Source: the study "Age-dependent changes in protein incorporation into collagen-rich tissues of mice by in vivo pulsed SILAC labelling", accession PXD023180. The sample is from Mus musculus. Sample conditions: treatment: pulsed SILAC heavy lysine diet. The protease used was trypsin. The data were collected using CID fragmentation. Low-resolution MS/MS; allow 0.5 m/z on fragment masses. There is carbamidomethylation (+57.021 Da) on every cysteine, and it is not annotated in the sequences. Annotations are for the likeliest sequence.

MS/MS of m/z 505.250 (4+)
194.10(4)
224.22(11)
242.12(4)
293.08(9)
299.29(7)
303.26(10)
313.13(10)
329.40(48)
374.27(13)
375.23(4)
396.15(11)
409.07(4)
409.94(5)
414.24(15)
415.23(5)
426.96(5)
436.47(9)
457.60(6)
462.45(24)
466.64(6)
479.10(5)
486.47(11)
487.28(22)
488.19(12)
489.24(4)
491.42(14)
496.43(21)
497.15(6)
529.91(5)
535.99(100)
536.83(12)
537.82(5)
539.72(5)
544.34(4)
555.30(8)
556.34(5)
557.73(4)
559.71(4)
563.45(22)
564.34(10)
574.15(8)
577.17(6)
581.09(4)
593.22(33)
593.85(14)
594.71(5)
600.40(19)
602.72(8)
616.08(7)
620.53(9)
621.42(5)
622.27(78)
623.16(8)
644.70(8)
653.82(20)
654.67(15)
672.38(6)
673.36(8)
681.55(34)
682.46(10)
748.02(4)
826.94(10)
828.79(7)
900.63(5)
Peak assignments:
535.99: y16³⁺
622.27: y19³⁺
329.40: y7²⁺
681.55: b14²⁺
593.22: y18³⁺
487.28: y5
653.82: y13²⁺
414.24: b5
374.27: y4
224.22: b3-H2O
396.15: b5-H2O
303.26: y3
436.47: y13³⁺
574.15: y17³⁺
299.29: b4
415.23: b5 isotope
242.12: b3
375.23: y4 isotope
544.34: y6
Peptide matches:
  GPSGDP(ox)GKP(ox)GERGHP(ox)GLAGAR (medium, 70%)